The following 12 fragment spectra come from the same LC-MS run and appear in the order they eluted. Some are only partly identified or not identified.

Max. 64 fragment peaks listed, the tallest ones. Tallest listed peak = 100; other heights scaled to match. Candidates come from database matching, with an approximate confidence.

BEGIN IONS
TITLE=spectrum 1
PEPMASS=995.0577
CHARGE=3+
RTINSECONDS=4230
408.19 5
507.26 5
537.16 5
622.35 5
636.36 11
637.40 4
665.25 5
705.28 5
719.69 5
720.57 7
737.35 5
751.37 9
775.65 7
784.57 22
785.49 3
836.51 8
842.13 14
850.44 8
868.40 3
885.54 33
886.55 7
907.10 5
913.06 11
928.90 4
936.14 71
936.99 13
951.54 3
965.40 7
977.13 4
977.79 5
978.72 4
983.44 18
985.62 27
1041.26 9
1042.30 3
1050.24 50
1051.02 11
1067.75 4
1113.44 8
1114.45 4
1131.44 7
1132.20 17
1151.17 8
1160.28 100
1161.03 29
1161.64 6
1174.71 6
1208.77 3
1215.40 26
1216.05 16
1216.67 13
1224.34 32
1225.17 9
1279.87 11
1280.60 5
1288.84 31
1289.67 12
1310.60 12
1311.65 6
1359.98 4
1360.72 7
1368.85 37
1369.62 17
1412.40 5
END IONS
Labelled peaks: no assignments
Best match: no peptide assigned
Neutral mass: 2982.151 Da

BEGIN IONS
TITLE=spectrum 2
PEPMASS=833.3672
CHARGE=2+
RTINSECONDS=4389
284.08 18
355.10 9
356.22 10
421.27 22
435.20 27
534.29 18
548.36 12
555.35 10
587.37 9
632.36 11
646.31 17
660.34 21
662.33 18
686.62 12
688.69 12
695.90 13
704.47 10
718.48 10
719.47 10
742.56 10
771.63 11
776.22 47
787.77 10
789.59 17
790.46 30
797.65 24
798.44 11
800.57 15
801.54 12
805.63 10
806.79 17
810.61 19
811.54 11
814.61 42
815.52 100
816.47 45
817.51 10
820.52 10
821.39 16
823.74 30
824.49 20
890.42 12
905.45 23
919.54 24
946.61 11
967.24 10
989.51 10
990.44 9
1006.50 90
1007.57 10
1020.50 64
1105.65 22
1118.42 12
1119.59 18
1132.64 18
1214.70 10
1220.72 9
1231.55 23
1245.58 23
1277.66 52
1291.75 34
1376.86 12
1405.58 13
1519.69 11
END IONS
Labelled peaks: no assignments
Best match: unidentified
Neutral mass: 1664.720 Da

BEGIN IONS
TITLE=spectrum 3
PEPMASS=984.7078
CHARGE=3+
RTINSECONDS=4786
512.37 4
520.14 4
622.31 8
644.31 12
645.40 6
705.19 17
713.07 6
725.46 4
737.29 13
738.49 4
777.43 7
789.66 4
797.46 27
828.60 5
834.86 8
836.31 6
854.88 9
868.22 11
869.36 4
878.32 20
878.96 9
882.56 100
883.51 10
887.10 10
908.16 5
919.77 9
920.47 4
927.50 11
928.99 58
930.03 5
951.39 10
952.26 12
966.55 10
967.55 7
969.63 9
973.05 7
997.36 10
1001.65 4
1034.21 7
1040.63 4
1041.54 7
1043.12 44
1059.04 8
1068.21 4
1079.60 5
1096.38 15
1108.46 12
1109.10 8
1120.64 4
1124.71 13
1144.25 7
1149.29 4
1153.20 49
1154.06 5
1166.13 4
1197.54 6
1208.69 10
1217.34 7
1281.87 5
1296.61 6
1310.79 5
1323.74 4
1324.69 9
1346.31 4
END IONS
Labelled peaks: y5 622.31, y6 +D 737.29, y7 +V 836.31, y8 +D 951.39, y11 +GC[Carbamidomethyl]Q 1296.61, y13^2+ +EK 777.43, y14^2+ +D 834.86, y15^2+ +S 878.32, y16^2+ +T 928.99, y18^2+ +EV 1043.12, y19^2+ +Y 1124.71, y20^2+ +G 1153.20, y22^3+ +EQ 854.88, b4 520.14, b6 +QG 705.19, b7 +Y 868.22, b8 +E 997.36, b9 +V 1096.38, b10 +T 1197.54, b18^2+ 1059.04, b19^2+ +V 1108.46, b20^2+ +D 1166.13, y17-H2O^2+ 969.63
Best match: C[Pyro-carbamidomethyl]SC[Carbamidomethyl]EQGYEVTSDEKGC[Carbamidomethyl]QDVDEC[Carbamidomethyl]ASR
Certainty: 70%
Also possible: something unlisted, probability 30%
Neutral mass: 2951.102 Da

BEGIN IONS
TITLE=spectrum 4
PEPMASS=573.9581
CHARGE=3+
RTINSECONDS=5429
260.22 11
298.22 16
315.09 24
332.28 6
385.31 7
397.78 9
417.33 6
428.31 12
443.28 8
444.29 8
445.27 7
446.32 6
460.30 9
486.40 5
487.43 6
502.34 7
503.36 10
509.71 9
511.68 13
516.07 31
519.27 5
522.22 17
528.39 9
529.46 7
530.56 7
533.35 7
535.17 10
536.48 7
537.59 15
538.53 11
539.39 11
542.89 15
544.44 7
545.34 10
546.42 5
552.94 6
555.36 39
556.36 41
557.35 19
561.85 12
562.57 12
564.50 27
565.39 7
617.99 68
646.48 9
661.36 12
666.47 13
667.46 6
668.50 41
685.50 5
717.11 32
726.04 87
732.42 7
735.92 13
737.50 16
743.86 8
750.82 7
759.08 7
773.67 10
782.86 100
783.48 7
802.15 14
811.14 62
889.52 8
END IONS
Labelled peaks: y5 487.43, y7 +IH 737.50, y9^2+ +ID[Carbamidomethyl] 511.68, y11^2+ +PD 617.99, y12^2+ +T 668.50, y13^2+ +D 726.04, y14^2+ +I 782.86, y14^3+ 522.22, y15^2+ +G 811.14, b4 385.31, b5 +T 486.40, b14^2+ 759.08, y3-H2O 315.09
Best match: VGIDTPDID[Carbamidomethyl]IHGPEGK
Certainty: 25%
Also possible: VGIDTPD[Carbamidomethyl]IDIHGPEGK, probability 20%; VGIDTPDIDIHGPE[Carbamidomethyl]GK, probability 15%; VGIDTPDIDIH[Carbamidomethyl]GPEGK, probability 10%; something unlisted, probability 30%
These differ only in where the modification sits.
Neutral mass: 1718.852 Da

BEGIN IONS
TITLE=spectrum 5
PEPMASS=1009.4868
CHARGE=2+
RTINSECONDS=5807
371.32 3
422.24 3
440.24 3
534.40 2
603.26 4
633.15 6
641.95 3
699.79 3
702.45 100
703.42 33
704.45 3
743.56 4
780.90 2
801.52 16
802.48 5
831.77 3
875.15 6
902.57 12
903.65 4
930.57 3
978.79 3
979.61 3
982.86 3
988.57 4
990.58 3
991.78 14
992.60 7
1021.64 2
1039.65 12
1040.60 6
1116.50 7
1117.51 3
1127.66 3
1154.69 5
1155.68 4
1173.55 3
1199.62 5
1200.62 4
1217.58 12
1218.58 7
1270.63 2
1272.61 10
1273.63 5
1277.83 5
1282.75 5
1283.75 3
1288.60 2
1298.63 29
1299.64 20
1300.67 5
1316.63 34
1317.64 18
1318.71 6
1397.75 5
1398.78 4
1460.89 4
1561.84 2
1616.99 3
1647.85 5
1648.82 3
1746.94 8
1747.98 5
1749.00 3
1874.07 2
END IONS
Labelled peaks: y3 +VPR 371.32, y4 +Y 534.40, y6 +PA 702.45, y7 +V 801.52, y8 +T 902.57, y9 +H 1039.65, y10 +D 1154.69, y11 +Q 1282.75, y11^2+ 641.95, y12 +D 1397.75, y13^2+ +Y 780.90, y15^2+ +ST 875.15, b8 979.61, b9 +H 1116.50, b10 +T 1217.58, b11 +V 1316.63, b14 +PAY 1647.85, b15 +V 1746.94, y9-H2O 1021.64, b4-H2O 440.24, b5-H2O 603.26, b10-H2O 1199.62, b11-H2O 1298.63, a11 1288.60, y6 M+1 703.42, y7 M+1 802.48, y8 M+1 903.65, y9 M+1 1040.60, b9 M+1 1117.51, y10 M+1 1155.68, b10 M+1 1218.58, y11 M+1 1283.75, b11 M+1 1317.64, y12 M+1 1398.78, b14 M+1 1648.82, b15 M+1 1747.98
Best match: [Formyl]-IQSTYDQDHTVPAYVPR
Certainty: 85%
Also possible: something unlisted, probability 15%
Neutral mass: 2016.959 Da | Order not fixed by the main ion series: I1-Q2, S3-T4, P12-A13, P16-R17

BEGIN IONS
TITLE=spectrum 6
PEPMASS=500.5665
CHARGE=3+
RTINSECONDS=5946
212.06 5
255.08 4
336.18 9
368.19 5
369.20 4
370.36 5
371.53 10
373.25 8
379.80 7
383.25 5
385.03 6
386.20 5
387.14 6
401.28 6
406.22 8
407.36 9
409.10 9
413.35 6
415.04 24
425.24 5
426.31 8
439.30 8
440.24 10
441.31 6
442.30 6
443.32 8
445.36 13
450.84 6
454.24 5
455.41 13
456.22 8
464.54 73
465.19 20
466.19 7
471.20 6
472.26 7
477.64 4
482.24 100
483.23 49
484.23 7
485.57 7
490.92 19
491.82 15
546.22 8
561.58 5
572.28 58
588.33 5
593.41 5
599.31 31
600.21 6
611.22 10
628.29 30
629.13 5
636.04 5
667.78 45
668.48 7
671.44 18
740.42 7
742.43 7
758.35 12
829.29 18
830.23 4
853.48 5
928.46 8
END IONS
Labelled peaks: y3 +DKF 409.10, y4 +Y 572.28, y5 +V 671.44, y5^2+ 336.18, y6 +A 742.43, y7^2+ +F 445.36, b4 439.30, b6 +TA 611.22, b7 +F 758.35, b7^2+ 379.80, b8 +A 829.29, b8^2+ 415.04, b9 +V 928.46, b9^2+ 464.54, b10^2+ +Y 546.22, b12^2+ +DK 667.78, b8 M+1 830.23
Best match: DHGETAFAVYDKF
Certainty: 99%
Neutral mass: 1498.678 Da | Specificity: one end was not made by the enzyme | Order not fixed by the main ion series: D1-E4, T5-A6, D11-K12

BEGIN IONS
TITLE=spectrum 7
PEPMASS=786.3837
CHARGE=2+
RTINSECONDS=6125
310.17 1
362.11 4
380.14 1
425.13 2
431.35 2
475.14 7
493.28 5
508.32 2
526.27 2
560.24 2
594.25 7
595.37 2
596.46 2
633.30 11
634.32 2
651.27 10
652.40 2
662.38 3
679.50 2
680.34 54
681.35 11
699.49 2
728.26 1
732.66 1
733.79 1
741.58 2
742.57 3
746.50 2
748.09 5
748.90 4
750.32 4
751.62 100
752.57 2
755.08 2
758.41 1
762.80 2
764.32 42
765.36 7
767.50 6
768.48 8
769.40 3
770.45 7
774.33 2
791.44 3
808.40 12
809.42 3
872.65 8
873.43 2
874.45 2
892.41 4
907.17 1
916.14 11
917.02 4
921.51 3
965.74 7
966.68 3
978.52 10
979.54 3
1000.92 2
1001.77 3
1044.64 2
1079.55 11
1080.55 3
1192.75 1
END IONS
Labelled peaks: y2 +YK 310.17, y4 +TD 526.27, y6 +PG 680.34, y7 +Q 808.40, y8 +L 921.51, y9 +G 978.52, y10 +T 1079.55, b4 493.28, b5 +T 594.25, b6 +G 651.27, b7 +L 764.32, b8 +Q 892.41, y6-H2O 662.38, y7-NH3 791.44, b3-H2O 362.11, b4-H2O 475.14, b6-H2O 633.30, b5 M+1 595.37, b6-H2O M+1 634.32, b6 M+1 652.40, y6 M+1 681.35, b7 M+1 765.36, y7 M+1 809.42, y9 M+1 979.54, y10 M+1 1080.55
Best match: [Formyl]-SYTITGLQPGTDYK
Certainty: 90%
Neutral mass: 1570.753 Da | Order not fixed by the main ion series: S1-I4, P9-G10, T11-D12, Y13-K14

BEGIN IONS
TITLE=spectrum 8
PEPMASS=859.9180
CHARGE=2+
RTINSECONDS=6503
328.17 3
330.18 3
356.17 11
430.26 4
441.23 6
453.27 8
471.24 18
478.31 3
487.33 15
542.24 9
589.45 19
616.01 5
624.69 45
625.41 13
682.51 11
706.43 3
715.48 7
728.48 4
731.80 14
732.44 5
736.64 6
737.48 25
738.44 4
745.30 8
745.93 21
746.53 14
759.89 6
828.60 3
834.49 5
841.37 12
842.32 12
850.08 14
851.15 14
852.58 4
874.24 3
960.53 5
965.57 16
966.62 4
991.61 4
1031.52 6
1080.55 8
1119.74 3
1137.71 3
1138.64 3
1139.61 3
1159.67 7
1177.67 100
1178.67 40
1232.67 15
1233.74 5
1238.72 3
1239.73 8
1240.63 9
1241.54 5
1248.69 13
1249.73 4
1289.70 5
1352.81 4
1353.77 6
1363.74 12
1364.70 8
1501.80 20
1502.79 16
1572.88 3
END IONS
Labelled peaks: y4 430.26, y5 +G 487.33, y7 +IH 737.48, y8 +D 852.58, y9 +I 965.57, y10 +D 1080.55, y11 +P 1177.67, y11^2+ 589.45, y12 +A 1248.69, y12^2+ 624.69, y13 +D 1363.74, y13^2+ 682.51, y14^2+ +V 731.80, b3 +[Formyl]-IDV 356.17, b4 +D 471.24, b5 +A 542.24, b11 1232.67, b12 +G 1289.70, b14 +PD 1501.80, b15 +A 1572.88, y8-H2O 834.49, y11-H2O 1159.67, b4-H2O 453.27, a3 328.17, precursor-H2O^2+ 851.15, y7 M+1 738.44, y9 M+1 966.62, y11 M+1 1178.67, b11 M+1 1233.74, y12 M+1 1249.73, y13 M+1 1364.70, b14 M+1 1502.79
Best match: [Formyl]-IDVDAPDIDIHGPDAK
Certainty: 85%
Also possible: something unlisted, probability 15%
Neutral mass: 1717.821 Da | Order not fixed by the main ion series: I1-D2, I10-H11, P13-D14

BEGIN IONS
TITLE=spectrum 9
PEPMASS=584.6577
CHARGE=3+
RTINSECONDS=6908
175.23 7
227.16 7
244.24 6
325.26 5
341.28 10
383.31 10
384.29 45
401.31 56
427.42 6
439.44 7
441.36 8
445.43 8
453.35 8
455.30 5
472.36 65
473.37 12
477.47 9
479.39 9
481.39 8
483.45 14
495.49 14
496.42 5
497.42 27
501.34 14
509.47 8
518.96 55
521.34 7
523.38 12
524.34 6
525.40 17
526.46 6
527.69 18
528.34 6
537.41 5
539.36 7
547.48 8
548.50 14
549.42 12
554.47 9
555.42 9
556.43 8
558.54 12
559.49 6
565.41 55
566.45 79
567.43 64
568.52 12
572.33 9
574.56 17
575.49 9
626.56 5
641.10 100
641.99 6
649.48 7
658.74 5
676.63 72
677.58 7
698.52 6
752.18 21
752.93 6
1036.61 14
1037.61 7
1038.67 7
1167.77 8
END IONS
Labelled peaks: y1 +R 175.23, y3 +PE 401.31, y4 +A 472.36, y6 +LL 698.52, y9^2+ +EIT 521.34, y11^2+ +PL 626.56, b4 501.34, b8^2+ 477.47, b9^2+ +T 527.69, b10 +L 1167.77, b11^2+ +L 641.10, b12^2+ +A 676.63, y3-H2O 383.31, y3-NH3 384.29, y4-NH3 455.30, b4-H2O 483.45, b9-H2O 1036.61, b9-H2O^2+ 518.96, y4 M+1 473.37
Best match: [Formyl]-KQSEPLEITLLAPER
Certainty: 80%
Also possible: something unlisted, probability 20%
Neutral mass: 1750.951 Da

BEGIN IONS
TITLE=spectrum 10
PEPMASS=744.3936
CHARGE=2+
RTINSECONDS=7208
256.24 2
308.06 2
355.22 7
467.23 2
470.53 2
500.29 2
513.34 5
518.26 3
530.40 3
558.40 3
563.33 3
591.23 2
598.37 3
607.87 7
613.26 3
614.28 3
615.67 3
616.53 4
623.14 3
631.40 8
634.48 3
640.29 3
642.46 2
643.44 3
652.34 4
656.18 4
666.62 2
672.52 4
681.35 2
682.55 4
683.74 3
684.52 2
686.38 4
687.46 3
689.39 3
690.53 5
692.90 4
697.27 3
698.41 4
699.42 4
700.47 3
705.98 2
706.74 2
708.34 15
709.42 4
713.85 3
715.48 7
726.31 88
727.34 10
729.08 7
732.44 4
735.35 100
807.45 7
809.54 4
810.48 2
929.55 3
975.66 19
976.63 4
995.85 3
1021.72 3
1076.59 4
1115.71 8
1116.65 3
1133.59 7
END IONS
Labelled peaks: no assignments
Best match: none found
Neutral mass: 1486.773 Da

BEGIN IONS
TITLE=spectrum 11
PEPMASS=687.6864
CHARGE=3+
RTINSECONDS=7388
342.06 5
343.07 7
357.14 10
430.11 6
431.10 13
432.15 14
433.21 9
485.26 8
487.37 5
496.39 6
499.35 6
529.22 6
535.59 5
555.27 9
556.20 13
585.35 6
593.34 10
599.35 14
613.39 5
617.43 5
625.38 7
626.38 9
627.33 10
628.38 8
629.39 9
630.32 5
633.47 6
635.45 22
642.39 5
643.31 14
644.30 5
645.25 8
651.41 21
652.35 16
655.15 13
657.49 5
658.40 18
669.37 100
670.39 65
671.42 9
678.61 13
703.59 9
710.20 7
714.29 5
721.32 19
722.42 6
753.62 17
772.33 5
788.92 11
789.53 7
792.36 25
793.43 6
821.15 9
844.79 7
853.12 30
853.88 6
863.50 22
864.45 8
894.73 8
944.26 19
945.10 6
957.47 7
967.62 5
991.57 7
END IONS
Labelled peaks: y4 593.34, y5 +Q 721.32, y6 +A 792.36, y7 +A 863.50, y7^2+ 432.15, y8 +Q 991.57, y11^2+ +ANL 645.25, y13^2+ +SE 753.62, y14^2+ +A 788.92, y15^2+ +Q 853.12, b4 357.14, b5 +Q 485.26, b6 +A 556.20, b7 +S 643.31, b8 +E 772.33, b10 +AN 957.47, b13^2+ +LQA 635.45, b16^2+ +AQD[Carbamidomethyl] 821.15, b18^2+ +FV 944.26, b7-H2O 625.38, b13-H2O^2+ or b7-NH3 626.38, b7 M+1 644.30, y5 M+1 722.42, y6 M+1 793.43, y7 M+1 864.45
Best match: GSLVQASEANLQAAQD[Carbamidomethyl]FVR
Certainty: 70%
Also possible: something unlisted, probability 30%
Neutral mass: 2060.037 Da

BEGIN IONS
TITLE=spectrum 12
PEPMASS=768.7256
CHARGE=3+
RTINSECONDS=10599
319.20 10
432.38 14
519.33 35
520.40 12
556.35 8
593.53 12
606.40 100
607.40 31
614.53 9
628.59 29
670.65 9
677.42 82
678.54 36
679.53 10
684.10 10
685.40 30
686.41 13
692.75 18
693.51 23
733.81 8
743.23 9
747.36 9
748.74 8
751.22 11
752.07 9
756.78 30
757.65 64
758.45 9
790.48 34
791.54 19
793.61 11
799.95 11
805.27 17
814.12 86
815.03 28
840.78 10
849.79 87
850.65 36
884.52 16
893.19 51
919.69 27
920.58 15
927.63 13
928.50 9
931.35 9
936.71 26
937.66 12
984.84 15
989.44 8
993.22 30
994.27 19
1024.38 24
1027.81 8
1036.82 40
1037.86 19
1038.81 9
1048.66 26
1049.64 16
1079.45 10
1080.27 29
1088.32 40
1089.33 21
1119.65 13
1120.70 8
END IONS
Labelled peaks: y3 +SGR 319.20, y4 +L 432.38, y5 +S 519.33, y6 +S 606.40, y7 +A 677.42, y8 +L 790.48, y10 +EE 1048.66, y11 +A 1119.65, y17^2+ 931.35, y19^2+ +AD 1024.38, y20^2+ +Q[Deamidated] 1088.32, b10^2+ 593.53, b12^2+ +AE 693.51, b15^2+ +ELA 849.79, b19^2+ 1036.82, b16-H2O^2+ 884.52, y5 M+1 520.40, y6 M+1 607.40, y7 M+1 678.54, y8 M+1 791.54, y10 M+1 1049.64, y11 M+1 1120.70
Best match: KQ[Deamidated]ADLEKEELAEELASSLSGR
Certainty: 70%
Also possible: something unlisted, probability 30%
Neutral mass: 2303.155 Da

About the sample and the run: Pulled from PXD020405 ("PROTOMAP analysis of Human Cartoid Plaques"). The specimen is from Homo sapiens. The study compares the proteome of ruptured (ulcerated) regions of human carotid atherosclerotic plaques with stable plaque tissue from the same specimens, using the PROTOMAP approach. The sample: material: carotid atherosclerotic plaque tissue; clinical group: carotid atherosclerosis; method: SDS-PAGE in-gel tryptic digest, label-free LC-MS/MS; fraction: gel band 1. Peptides were generated by digestion with trypsin. Fragmented by CID. MS2 resolution: low (0.5 m/z tolerance).